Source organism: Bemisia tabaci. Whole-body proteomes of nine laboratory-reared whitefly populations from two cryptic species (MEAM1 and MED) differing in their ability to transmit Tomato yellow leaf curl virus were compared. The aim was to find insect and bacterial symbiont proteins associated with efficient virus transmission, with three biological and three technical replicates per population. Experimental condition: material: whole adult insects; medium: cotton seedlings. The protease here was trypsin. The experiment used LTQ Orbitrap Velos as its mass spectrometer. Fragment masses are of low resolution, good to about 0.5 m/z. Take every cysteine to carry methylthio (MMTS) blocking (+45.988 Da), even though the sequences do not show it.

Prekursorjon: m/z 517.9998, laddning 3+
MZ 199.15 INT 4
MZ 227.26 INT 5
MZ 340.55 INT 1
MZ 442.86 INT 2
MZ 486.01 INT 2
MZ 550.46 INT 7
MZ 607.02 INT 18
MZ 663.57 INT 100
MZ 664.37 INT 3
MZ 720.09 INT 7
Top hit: LLILEEVLNVIKR (0.90)
Mods: none
Chemical formula: C72H130N18O19
Precursor mass error: +1.0 ppm
Backbone bonds with an ion: 5 of 12
From protein: 4-aminobutyrate aminotransferase (BEMITA_LOCUS2163, A0A9P0A243)
Location: 21-33
Precursor neutral mass: 1550.978 Da
Order taken from the database: E6-R13
Labelled peaks: [(486.01, "y8^2"), (550.46, "y9^2"), (607.02, "y10^2"), (663.57, "y11^2"), (442.86, "y11^3"), (720.09, "y12^2"), (227.26, "b2"), (199.15, "a2")]